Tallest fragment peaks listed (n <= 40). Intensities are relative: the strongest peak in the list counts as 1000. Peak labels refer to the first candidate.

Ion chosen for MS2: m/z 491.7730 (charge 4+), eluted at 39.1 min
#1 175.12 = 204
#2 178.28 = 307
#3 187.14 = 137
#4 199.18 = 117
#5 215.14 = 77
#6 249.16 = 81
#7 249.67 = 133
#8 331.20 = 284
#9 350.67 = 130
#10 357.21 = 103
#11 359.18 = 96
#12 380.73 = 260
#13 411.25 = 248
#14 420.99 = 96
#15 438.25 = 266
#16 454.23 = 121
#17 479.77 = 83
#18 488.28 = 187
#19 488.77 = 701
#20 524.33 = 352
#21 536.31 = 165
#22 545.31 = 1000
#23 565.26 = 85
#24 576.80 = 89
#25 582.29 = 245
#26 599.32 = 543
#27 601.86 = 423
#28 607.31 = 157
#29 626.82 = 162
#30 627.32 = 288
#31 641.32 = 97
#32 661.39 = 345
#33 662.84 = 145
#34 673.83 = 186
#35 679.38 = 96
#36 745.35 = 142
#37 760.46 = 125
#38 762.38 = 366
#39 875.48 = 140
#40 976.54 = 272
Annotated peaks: 175.12 (y1), 411.25 (y3), 524.33 (y4), 661.39 (y5), 331.20 (y5^2), 760.46 (y6), 380.73 (y6^2), 875.48 (y7), 438.25 (y7^2), 976.54 (y8), 488.77 (y8^2), 545.31 (y9^2), 601.86 (y10^2), 357.21 (b3), 599.32 (b5), 762.38 (b6), 479.77 (y8-H2O^2), 536.31 (y9-H2O^2), 454.23 (b4-NH3), 582.29 (b5-NH3), 745.35 (b6-NH3), 187.14 (int LT-CO), 215.14 (int LT)
What it could be: {"KDINQYILTDVHLHVR": "99%"}
PTMs: none
Chemical formula: C88H142N26O25
Theoretical neutral mass: 1963.0639 Da
Intensity explained: 73%
Precursor neutral mass: 1963.063 Da
Residues the ladder does not order: K1-I3, N4-Q5, H14-V15

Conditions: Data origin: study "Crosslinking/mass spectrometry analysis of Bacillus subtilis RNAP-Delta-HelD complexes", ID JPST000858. Conditions of this sample: organism: Bacillus subtilis; material: purified RNA polymerase complex; genotype: RNAP from helD and rpoE (delta) deletion strain; treatment: HelD added; extract: SEC-enriched crosslinked peptides; fraction: SEC fraction 9. The digest was prepared with trypsin. These spectra were measured on Orbitrap Fusion Lumos.